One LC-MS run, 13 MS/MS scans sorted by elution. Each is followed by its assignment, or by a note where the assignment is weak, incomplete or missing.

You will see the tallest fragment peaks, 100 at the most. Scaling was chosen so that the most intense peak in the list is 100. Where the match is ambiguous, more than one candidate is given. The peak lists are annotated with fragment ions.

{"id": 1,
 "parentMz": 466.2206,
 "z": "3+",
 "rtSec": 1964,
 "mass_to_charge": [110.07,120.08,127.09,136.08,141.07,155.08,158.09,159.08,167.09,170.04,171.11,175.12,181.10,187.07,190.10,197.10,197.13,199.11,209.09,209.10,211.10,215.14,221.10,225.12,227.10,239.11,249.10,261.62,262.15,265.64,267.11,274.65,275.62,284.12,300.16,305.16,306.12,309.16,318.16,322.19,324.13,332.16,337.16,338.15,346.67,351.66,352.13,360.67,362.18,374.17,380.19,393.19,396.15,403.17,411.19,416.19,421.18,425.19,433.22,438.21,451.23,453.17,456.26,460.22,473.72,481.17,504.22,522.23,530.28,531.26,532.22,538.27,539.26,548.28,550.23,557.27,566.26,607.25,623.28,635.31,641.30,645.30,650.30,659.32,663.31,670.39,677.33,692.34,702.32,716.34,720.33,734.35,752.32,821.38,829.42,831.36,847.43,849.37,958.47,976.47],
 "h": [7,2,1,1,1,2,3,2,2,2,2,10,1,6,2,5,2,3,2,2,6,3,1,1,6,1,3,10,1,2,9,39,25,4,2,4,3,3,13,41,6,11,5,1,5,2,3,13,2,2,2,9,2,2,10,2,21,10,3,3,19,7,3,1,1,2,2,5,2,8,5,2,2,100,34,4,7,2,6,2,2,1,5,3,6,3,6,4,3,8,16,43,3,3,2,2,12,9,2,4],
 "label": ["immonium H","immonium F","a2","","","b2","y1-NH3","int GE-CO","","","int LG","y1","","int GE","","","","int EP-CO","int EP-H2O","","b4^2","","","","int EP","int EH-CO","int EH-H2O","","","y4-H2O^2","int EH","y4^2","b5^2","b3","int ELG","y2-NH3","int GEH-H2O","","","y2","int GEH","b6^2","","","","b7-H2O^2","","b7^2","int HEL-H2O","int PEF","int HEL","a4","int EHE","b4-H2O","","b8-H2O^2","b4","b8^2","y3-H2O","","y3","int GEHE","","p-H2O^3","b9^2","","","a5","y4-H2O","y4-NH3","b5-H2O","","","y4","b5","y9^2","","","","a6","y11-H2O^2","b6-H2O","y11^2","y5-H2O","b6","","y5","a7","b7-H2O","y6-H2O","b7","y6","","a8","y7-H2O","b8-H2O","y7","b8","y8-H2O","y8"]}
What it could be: {"PGEHELGEPEFR": "confident"}
Calculated mass: 1395.6419 Da
Share of listed intensity explained: 84%
Backbone bonds with an ion: 11 of 11
Protein match: Adipocyte enhancer-binding protein 1 (AEBP1, Q8IUX7)
Residues: 608-619

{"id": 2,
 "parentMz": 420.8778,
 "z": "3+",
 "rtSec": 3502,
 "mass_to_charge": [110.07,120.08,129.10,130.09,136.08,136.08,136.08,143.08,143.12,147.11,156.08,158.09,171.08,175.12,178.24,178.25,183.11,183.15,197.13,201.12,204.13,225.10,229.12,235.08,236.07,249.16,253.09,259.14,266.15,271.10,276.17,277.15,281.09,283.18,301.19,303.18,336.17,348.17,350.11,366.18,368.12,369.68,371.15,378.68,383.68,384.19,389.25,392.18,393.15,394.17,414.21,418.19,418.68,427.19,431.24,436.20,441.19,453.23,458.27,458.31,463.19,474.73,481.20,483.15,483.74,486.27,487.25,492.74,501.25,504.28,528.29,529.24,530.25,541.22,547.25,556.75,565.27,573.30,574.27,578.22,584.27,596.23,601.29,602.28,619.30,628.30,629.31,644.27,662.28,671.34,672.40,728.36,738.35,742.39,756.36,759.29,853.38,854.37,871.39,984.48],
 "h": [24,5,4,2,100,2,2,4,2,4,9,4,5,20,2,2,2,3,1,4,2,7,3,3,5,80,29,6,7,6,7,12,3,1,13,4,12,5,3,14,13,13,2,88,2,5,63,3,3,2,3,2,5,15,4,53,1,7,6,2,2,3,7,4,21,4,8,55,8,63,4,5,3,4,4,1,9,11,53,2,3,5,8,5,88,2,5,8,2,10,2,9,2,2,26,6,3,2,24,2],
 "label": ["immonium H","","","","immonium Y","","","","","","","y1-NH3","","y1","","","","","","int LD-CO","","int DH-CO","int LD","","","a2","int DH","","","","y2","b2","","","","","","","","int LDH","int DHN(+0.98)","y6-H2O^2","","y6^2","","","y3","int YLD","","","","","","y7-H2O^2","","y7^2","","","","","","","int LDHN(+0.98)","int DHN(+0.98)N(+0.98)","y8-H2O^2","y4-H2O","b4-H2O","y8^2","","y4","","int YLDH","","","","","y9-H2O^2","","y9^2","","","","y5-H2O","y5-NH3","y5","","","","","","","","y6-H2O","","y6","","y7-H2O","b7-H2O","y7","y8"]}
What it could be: {"LYLDHN(+0.98)N(+0.98)LTR": "confident"}
Calculated mass: 1259.6146 Da
Share of listed intensity explained: 79%
Backbone bonds with an ion: 9 of 9
Protein match: Fibromodulin (FMOD, Q06828)
Residues: 160-169

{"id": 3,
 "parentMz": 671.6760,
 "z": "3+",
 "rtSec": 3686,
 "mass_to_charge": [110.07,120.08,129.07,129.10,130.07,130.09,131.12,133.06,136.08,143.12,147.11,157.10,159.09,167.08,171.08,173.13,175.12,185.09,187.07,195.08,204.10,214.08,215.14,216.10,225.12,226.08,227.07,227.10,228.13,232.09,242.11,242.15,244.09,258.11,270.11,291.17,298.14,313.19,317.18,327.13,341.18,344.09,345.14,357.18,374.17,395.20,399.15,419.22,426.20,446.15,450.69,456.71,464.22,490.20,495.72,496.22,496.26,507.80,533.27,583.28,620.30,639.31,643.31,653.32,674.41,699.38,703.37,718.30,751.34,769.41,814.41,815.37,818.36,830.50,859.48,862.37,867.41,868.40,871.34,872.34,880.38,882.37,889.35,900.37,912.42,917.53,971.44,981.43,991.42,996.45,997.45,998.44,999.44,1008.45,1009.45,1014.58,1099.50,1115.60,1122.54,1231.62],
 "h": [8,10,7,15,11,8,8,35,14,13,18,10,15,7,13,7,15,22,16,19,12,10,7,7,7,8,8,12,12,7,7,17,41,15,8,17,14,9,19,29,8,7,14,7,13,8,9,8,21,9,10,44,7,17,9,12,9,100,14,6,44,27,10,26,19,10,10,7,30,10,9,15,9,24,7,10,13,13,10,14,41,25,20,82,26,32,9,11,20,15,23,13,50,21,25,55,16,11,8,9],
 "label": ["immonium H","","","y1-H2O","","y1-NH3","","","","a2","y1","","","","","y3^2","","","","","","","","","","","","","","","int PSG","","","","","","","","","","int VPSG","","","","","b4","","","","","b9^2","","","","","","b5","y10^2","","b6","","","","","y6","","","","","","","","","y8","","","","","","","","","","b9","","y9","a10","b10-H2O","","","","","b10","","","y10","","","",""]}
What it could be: {"VASHTSDSDVPSGVTEVVVK": "confident"}
Calculated mass: 2012.0062 Da
Share of listed intensity explained: 29%
Backbone bonds with an ion: 10 of 19
Protein match: Clusterin (CLU, P10909)
Residues: 389-408

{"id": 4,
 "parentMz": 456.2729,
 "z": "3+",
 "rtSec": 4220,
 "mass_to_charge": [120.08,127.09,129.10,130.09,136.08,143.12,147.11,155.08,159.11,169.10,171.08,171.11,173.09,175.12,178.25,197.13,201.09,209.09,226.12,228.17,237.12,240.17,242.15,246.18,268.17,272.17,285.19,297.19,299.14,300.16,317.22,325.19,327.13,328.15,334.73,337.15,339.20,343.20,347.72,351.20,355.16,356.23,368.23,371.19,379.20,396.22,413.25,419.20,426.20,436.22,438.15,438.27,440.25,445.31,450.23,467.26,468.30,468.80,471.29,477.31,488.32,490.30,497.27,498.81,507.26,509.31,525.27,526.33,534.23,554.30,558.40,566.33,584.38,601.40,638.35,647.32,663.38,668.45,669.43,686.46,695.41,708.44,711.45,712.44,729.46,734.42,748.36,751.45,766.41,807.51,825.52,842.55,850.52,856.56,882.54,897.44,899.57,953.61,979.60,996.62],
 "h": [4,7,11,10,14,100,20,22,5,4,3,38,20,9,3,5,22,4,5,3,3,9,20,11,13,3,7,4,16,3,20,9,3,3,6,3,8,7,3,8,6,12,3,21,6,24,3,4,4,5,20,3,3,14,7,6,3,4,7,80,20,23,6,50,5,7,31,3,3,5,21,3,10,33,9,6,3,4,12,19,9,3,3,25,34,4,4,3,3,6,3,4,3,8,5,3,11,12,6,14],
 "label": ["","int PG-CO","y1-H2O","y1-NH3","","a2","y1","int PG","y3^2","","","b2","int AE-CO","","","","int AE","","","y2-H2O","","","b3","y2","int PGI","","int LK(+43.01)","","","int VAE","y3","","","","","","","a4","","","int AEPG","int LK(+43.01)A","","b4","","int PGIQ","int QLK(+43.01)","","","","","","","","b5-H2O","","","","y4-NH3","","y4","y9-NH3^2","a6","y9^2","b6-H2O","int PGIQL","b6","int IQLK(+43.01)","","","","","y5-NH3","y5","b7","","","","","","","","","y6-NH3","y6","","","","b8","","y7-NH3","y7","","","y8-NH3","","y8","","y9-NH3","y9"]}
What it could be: {"AVAEPGIQLK(+43.01)AVK": "probable"}
Calculated mass: 1365.7980 Da
Share of listed intensity explained: 63%
Backbone bonds with an ion: 11 of 12

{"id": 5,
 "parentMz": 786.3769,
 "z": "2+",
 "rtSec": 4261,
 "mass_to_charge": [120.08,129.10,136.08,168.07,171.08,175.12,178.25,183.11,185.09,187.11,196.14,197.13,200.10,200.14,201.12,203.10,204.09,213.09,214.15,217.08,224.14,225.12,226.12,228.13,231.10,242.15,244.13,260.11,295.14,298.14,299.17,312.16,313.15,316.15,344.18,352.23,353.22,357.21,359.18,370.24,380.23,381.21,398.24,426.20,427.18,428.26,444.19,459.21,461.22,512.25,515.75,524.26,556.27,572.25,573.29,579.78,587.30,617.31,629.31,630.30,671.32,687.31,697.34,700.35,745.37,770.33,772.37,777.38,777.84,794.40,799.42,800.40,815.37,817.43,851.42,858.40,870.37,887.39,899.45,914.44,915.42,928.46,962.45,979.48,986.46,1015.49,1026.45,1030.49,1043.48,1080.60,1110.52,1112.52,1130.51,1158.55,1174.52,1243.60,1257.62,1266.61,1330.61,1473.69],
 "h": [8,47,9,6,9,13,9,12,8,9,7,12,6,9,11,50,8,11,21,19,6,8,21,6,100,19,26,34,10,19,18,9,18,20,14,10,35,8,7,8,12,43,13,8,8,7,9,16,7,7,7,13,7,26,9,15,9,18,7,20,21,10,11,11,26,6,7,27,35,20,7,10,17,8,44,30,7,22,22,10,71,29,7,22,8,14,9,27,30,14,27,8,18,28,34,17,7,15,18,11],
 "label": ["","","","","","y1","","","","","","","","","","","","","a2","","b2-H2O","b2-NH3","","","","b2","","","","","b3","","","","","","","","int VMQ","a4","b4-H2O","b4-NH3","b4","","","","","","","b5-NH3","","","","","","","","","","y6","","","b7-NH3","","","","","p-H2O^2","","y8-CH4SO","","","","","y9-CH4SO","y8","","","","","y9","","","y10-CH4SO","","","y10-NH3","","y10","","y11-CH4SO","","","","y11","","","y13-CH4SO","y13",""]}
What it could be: {"QLGVMQGPMGPM(+15.99)GPR": "likely", "QLGVMQGPMGPMGP(+15.99)R": "unlikely", "QLGVMQGPMGP(+15.99)MGPR": "unlikely"}
Protein match: Collagen alpha-1(II) chain (COL2A1, P02458)
Residues: 195-209

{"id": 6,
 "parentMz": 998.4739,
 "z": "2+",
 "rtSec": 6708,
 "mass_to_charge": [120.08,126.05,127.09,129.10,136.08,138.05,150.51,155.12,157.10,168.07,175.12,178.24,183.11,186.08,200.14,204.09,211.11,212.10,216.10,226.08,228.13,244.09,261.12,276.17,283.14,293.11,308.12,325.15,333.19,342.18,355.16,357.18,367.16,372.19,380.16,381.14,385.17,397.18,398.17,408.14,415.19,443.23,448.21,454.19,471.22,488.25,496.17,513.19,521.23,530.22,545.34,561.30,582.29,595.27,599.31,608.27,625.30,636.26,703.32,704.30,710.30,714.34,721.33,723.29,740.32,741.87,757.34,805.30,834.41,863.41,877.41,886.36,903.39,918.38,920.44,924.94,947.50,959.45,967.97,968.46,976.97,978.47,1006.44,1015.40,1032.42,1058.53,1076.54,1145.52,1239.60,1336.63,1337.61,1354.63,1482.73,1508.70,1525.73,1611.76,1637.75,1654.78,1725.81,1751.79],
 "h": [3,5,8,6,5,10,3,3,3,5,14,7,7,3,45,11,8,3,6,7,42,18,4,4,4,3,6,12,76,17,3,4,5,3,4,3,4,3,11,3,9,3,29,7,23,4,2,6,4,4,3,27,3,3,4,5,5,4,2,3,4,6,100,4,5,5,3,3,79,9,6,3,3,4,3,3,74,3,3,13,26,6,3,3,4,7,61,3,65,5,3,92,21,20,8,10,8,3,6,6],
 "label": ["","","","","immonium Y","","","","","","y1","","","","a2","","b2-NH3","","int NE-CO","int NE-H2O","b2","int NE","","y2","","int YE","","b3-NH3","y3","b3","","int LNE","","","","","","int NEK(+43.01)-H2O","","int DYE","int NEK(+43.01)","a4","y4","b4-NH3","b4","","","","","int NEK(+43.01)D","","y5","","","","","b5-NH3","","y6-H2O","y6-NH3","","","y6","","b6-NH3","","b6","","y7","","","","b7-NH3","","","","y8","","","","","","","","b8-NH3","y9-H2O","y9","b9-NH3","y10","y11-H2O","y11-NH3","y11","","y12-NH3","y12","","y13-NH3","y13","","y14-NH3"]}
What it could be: {"NLNEK(+43.01)DYELLC(+57.02)LDGTR": "probable"}
Calculated mass: 1994.9368 Da
Share of listed intensity explained: 75%
Backbone bonds with an ion: 14 of 15
Protein match: Serotransferrin (TF, P02787)
Residues: 572-587

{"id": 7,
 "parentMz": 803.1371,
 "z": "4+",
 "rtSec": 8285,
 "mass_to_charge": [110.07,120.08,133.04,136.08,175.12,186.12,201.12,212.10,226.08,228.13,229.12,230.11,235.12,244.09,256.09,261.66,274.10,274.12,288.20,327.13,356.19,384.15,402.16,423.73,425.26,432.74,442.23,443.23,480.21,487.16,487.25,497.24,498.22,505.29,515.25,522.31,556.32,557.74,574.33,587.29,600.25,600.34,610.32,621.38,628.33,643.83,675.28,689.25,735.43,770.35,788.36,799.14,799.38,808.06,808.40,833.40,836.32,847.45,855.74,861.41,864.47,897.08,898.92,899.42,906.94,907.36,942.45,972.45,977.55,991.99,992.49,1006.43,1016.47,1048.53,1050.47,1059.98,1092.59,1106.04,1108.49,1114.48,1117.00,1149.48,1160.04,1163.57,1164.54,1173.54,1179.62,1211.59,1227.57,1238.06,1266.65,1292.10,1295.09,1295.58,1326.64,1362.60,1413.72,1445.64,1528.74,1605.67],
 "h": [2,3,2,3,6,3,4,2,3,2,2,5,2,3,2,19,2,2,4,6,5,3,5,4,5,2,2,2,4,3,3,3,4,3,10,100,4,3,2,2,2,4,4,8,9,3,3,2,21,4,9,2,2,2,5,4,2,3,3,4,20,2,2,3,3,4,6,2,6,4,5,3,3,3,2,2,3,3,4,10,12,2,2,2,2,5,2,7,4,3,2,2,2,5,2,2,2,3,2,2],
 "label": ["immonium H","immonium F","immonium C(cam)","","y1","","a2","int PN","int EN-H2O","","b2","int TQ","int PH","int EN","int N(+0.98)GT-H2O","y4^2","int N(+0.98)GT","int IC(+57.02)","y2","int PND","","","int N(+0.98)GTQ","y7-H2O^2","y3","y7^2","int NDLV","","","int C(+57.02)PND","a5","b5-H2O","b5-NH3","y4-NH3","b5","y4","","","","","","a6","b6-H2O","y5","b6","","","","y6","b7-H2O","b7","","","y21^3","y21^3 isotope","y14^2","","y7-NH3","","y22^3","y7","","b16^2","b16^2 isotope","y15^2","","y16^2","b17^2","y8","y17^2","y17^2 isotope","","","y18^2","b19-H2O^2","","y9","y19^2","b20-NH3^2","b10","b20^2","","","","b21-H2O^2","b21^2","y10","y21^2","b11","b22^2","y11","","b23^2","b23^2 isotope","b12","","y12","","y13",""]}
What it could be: {"IN(+0.98)GTQIC(+57.02)PNDLVAFHDFSSDLENVPHLR": "probable", "INGTQ(+0.98)IC(+57.02)PNDLVAFHDFSSDLENVPHLR": "unlikely"}
Calculated mass: 3208.5248 Da
Share of listed intensity explained: 84%
Backbone bonds with an ion: 23 of 27
Protein match: Prolargin (PRELP, P51888)
Residues: 326-353

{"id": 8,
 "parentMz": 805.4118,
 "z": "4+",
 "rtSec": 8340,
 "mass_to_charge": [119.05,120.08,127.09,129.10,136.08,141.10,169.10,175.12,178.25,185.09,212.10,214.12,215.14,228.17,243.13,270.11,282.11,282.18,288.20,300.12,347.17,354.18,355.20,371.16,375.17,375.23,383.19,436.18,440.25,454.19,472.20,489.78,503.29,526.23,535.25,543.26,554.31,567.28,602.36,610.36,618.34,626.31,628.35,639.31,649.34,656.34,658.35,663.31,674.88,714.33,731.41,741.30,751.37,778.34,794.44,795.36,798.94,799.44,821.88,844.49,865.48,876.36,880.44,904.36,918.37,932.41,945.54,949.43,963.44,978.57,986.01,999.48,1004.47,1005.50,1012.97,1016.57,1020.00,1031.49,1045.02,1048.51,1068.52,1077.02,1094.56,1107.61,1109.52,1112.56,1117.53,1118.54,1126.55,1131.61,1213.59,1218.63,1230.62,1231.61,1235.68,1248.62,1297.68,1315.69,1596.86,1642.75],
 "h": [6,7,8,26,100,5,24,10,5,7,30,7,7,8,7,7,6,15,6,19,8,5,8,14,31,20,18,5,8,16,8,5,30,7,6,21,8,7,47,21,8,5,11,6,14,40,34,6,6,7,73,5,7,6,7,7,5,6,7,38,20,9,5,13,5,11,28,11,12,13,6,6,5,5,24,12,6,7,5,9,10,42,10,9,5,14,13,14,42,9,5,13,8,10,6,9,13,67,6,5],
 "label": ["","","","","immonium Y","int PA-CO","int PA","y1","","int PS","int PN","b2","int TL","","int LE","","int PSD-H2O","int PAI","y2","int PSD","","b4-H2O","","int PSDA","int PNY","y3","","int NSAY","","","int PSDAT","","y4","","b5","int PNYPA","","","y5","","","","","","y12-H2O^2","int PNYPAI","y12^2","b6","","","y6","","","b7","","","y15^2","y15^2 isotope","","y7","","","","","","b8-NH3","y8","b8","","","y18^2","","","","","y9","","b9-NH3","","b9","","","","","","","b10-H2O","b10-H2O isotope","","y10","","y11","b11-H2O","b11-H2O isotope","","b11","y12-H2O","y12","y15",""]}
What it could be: {"VNSAYQDK(+43.01)VSLPNYPAIPSDATLEVQSLR": "probable"}
Calculated mass: 3217.6255 Da
Share of listed intensity explained: 63%
Backbone bonds with an ion: 20 of 28
Protein match: Aggrecan core protein (ACAN, P16112)
Residues: 96-124

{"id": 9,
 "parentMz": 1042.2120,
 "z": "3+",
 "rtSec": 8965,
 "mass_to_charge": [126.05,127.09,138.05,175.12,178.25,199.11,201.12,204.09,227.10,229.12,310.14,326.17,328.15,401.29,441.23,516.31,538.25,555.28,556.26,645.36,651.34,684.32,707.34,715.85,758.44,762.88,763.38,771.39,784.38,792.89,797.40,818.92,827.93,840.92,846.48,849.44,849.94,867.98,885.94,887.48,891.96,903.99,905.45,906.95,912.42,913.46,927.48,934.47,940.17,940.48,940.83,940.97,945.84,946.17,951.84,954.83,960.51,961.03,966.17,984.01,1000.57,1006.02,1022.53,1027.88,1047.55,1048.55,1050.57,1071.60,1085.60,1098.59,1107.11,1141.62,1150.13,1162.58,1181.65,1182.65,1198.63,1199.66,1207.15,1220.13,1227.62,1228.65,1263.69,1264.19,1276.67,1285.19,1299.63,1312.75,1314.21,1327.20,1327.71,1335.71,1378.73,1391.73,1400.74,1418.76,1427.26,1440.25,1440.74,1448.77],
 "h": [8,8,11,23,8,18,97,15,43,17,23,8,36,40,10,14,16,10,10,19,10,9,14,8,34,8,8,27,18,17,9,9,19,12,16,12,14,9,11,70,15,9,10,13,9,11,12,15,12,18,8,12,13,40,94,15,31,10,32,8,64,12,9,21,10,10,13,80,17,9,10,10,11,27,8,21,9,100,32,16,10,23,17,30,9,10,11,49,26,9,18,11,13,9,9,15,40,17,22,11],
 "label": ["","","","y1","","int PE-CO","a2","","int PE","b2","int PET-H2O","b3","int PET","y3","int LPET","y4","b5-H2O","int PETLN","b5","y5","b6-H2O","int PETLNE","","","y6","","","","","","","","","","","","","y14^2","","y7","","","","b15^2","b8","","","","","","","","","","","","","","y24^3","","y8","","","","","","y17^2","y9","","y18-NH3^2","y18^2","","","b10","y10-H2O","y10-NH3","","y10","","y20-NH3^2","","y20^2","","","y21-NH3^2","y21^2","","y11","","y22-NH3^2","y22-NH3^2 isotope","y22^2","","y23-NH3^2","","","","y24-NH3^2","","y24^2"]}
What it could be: {"DLPETLNELHLDHNK(+43.01)IQAIELEDLLR": "likely"}

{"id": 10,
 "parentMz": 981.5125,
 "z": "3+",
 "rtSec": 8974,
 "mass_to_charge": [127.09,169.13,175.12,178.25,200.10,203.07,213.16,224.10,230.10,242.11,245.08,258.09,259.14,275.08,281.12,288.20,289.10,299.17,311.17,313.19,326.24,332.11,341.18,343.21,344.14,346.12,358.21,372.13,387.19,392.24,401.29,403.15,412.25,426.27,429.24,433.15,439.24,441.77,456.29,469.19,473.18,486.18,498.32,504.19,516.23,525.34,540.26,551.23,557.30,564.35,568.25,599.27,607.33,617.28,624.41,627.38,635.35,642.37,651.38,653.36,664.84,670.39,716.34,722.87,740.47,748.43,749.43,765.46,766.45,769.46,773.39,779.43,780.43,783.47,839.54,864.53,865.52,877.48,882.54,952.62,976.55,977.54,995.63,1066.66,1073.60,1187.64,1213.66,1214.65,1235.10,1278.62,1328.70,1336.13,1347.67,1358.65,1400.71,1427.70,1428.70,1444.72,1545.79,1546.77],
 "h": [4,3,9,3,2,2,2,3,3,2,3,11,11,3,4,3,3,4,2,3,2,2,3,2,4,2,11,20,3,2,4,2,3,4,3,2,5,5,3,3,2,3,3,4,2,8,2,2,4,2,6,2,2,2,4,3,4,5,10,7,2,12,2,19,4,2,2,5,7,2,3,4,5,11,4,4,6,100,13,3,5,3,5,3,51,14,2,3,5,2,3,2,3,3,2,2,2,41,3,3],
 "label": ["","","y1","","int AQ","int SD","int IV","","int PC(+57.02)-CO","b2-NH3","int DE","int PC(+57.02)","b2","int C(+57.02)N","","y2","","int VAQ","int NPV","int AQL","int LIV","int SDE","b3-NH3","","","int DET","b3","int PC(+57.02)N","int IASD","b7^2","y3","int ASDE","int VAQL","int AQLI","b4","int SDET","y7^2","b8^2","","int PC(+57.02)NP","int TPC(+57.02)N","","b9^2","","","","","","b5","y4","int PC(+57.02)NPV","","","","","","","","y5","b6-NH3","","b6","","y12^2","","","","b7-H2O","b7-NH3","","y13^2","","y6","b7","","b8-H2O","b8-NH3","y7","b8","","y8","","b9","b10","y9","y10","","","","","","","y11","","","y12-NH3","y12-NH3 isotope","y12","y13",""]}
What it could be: {"SK(+43.01)VAQLIVIASDETPC(+57.02)NPVPESYLIR": "possible", "(+43.01)-SKVAQLIVIASDETPC(+57.02)NPVPESYLIR": "possible"}
Protein match: Cartilage intermediate layer protein 1 (CILP, O75339)
Residues: 387-412

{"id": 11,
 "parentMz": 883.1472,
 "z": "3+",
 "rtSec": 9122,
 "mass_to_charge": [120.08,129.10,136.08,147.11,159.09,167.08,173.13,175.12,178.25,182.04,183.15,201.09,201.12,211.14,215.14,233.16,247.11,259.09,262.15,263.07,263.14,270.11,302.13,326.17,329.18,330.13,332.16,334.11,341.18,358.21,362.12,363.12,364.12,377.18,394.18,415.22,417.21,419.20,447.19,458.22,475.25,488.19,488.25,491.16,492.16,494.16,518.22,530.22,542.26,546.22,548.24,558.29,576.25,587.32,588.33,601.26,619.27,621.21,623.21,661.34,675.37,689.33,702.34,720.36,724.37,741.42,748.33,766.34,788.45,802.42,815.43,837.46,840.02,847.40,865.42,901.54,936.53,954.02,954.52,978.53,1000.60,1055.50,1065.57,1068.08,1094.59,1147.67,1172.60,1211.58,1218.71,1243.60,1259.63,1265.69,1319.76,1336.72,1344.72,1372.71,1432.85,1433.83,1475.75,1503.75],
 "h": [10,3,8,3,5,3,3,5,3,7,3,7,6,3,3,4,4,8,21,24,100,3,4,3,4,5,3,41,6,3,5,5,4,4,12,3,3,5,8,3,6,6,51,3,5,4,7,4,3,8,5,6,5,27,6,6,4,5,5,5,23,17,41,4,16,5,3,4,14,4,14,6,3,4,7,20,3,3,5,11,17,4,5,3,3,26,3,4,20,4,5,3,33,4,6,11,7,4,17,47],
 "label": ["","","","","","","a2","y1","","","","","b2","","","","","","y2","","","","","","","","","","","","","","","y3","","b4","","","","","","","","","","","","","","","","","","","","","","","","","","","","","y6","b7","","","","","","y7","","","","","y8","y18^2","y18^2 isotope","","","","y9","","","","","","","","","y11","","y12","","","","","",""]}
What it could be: {"LSVDVNILESAGIASLEVLPLHN(+0.98)SR": "probable"}
Calculated mass: 2646.4228 Da
Share of listed intensity explained: 10%
Backbone bonds with an ion: 12 of 24
Protein match: Inter-alpha-trypsin inhibitor heavy chain H5 (ITIH5, Q86UX2)
Residues: 185-209

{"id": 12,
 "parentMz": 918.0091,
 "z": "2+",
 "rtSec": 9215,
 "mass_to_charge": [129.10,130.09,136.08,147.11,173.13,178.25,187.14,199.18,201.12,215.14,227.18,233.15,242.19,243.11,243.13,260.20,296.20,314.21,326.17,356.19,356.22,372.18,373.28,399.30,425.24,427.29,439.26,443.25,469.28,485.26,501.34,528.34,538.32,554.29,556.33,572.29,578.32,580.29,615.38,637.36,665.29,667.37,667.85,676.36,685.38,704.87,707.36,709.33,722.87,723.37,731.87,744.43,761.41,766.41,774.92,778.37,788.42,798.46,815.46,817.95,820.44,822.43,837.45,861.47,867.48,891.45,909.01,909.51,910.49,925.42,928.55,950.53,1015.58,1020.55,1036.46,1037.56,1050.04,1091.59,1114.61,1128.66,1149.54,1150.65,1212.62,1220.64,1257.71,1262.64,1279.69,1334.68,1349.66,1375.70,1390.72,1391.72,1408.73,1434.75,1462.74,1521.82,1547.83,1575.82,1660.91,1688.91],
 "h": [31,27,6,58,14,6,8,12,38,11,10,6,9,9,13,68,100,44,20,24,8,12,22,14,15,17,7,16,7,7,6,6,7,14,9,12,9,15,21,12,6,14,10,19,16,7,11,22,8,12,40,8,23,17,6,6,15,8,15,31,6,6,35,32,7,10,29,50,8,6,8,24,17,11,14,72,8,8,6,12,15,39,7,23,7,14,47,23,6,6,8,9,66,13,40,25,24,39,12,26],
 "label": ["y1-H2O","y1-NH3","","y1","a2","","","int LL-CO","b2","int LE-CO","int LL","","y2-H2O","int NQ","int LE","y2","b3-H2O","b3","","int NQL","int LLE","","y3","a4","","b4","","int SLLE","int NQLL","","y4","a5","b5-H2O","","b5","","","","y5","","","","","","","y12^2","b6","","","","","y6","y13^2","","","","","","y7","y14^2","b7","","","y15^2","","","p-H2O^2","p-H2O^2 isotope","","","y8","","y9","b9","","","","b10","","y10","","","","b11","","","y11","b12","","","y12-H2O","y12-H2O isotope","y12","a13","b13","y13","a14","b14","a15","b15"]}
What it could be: {"LSLLEELSLAENQLLK plus a sodium ion in place of a proton (+21.982 Da), site not determined": "probable"}
Protein match: Mimecan (OGN, P20774)
Residues: 166-181

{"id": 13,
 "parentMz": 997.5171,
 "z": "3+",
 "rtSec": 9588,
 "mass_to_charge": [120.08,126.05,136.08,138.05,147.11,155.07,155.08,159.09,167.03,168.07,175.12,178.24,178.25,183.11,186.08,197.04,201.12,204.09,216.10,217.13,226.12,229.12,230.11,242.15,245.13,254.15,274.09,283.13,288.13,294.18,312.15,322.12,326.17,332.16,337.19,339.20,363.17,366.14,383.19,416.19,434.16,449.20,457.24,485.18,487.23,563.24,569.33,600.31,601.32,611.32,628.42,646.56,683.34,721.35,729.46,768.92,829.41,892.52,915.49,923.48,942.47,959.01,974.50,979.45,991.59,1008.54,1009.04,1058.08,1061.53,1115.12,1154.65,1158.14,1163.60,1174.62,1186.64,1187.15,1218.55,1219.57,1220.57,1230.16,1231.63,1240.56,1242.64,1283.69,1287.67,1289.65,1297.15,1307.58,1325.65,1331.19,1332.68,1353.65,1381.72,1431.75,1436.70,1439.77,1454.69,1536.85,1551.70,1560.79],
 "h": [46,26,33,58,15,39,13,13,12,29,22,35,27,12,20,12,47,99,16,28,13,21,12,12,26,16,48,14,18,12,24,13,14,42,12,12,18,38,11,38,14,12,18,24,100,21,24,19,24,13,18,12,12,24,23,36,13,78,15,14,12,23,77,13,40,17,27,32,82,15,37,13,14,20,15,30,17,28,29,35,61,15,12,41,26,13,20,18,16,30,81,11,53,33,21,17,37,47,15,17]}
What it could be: unknown

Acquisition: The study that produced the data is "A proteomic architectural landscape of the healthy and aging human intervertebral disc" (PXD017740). The biological source of the sample is Homo sapiens. Spatial proteomics of human lumbar intervertebral discs from a young and an aged cadaver, sampling 11 locations (outer and inner annulus fibrosus, nucleus pulposus and transition zone) across three disc levels to build a reference proteome and describe age-related changes. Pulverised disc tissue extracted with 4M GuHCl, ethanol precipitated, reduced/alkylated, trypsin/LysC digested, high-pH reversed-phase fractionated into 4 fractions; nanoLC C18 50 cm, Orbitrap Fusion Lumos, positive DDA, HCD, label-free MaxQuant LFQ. Sample details: material: intervertebral disc; extract: 4M guanidine hydrochloride extract, tryptic peptides; fraction: high pH reversed-phase fraction 2. Protein digestion was performed with trypsin. For these measurements the instrument was Orbitrap Fusion Lumos and fragmentation was done by HCD.